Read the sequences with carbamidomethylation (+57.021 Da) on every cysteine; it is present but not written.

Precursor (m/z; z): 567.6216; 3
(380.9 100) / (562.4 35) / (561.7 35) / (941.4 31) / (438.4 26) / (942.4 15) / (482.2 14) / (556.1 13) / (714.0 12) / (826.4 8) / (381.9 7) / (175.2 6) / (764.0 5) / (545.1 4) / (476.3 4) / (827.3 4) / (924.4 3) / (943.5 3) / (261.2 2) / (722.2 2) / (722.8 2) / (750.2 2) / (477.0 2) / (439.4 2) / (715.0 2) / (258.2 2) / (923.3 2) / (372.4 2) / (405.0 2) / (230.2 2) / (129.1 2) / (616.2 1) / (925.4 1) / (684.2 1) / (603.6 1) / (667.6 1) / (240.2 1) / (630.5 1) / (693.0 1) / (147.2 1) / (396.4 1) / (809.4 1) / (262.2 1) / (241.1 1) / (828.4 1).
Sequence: QEPVRTDDGRAMAVR (prob. 90%)
Mods: none; Formula: C68H117N25O24S; Precursor mass error: +0.3 ppm; Explained intensity: 70%; Organism: Mus musculus; Precursor neutral mass: 1699.843 Da; Order not fixed by the main ion series: Q1-E2, P3-D7, G9-A11, M12-V14
Matched peaks: 175.2 -> y1, 380.9 -> y7++, 438.4 -> y8++, 476.3 -> y4, 482.2 -> y13+++, 561.7 -> precursor-H2O+++, 722.2 -> y13++, 764.0 -> b14++, 826.4 -> b7, 827.3 -> b7 isotope, 924.4 -> b8-NH3, 925.4 -> b8-NH3 isotope, 941.4 -> b8, 942.4 -> b8 isotope

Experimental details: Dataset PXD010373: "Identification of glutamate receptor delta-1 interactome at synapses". The sample is from Mus musculus. The sample: strain: Swiss; material: brain synaptic membrane fraction; time: postnatal day 15; extract: immunoprecipitation, on-bead tryptic digest. Digested with trypsin. Fragmentation by HCD; spectra measured on Orbitrap Fusion Lumos. Low-resolution MS/MS; allow 0.5 m/z on fragment masses.